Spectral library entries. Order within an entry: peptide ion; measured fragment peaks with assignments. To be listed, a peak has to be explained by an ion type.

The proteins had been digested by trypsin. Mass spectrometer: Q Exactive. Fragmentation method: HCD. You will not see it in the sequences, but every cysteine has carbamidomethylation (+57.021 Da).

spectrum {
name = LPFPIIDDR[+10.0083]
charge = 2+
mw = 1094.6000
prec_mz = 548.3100
120.081[581] imm(F)
183.150[492] a2
185.128[329] y1
201.123[33] int. ID-CO
211.144[520] b2
217.134[468] int. PF-CO
229.118[24] int. ID
245.130[226] int. PF
300.155[384] y2
324.229[26] int. PII
358.213[74] b3
369.706[324] y6 2+
415.179[32] y3
443.239[35] y7 2+
528.264[154] y4
641.352[124] y5
738.403[999] y6
885.474[210] y7
982.530[35] y8
}
Probability correct: 0.99

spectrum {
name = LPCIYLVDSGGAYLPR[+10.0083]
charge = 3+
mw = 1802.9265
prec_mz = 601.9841
136.076[999] imm(Y)
185.128[249] y1
282.180[111] y2
371.177[161] b3
395.265[171] y3
534.239[99] int. PCIY
558.326[284] y4
686.391[73] y6
732.416[78] a6
743.400[211] y7
760.397[217] b6
830.438[80] y8
859.477[74] b7
}
Probability correct: 0.99

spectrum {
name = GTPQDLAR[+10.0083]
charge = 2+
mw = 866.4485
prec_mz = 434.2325
101.072[324] imm(Q)
131.082[491] a2
141.066[218] b2-H2O
159.077[298] b2
185.128[896] y1
256.166[203] y2
341.146[229] int. PQD
346.684[366] y6-NH3 2+
355.198[999] y6 2+
369.250[430] y3
425.230[79] precursor-H2O 2+
484.278[734] y4
595.306[187] y5-NH3
612.335[721] y5
709.388[732] y6
}
Probability correct: 0.99

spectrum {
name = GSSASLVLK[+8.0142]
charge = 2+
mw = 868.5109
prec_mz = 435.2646
117.066[649] a2
127.051[107] b2-H2O
137.117[878] y1-H2O
145.061[536] b2
155.127[999] y1
214.082[287] b3-H2O
228.098[165] int. SSA-H2O
246.109[102] int. SSA
250.201[122] y2-H2O
254.151[150] int. ASL-H2O
268.212[790] y2
272.163[112] int. ASL
300.193[281] int. SLV
354.232[581] y7-H2O 2+
359.193[145] int. SASL
367.280[358] y3
371.229[111] int. ASLV
480.363[112] y4
567.398[611] y5
638.433[317] y6
725.467[484] y7
}
Probability correct: 0.99

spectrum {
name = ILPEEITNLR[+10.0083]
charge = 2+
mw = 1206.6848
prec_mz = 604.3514
102.056[659] imm(E)
185.129[622] y1
199.181[958] a2
227.175[313] b2
412.255[135] y3
491.267[999] y8 2+
513.301[361] y4
626.388[195] y5
755.432[740] y6
884.479[604] y7
981.521[976] y8
}
Probability correct: 0.99